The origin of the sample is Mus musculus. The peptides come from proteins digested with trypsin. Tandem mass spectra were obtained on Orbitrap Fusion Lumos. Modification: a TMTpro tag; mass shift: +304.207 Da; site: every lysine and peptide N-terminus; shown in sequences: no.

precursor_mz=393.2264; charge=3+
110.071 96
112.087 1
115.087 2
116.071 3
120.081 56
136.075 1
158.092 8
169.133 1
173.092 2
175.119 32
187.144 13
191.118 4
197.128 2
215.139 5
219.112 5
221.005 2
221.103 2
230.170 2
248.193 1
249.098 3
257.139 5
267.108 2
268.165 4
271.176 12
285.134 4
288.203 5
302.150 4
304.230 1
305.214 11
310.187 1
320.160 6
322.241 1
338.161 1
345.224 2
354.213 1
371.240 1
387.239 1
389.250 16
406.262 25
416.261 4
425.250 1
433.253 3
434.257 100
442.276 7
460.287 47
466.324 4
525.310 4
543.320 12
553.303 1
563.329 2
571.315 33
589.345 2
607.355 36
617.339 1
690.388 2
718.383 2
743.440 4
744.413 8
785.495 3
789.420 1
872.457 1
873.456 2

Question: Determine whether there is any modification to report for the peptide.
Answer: No modifications to list.

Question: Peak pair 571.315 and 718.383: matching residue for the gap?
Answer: A difference of 147.068 is observed; it matches phenylalanine (F), residue mass 147.068.

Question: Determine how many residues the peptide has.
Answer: Its length is 7 residues.

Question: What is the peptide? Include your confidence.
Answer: EHFATIR (prob. 99%)

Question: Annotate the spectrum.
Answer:
ion	m/z
immonium H	110.071
immonium R-NH3	112.087
immonium F	120.081
y1-NH3	158.092
int. AT	173.092
y1	175.119
int. TI-CO	187.144
int. FA-CO	191.118
int. TI-H2O	197.128
int. TI	215.139
int. FA	219.112
int. HF-CO	257.139
y2-NH3	271.176
int. HF	285.134
y2	288.203
int. FAT-H2O	302.150
tag ion	305.214
int. FAT	320.160
y3-H2O	371.240
y3	389.250
a1	406.262
b1	434.257
y4-H2O	442.276
y4	460.287
a2	543.320
b2-H2O	553.303
b2	571.315
y5-H2O	589.345
y5	607.355
a3	690.388
b3	718.383
y6	744.413
b4	789.420
b5-H2O	872.457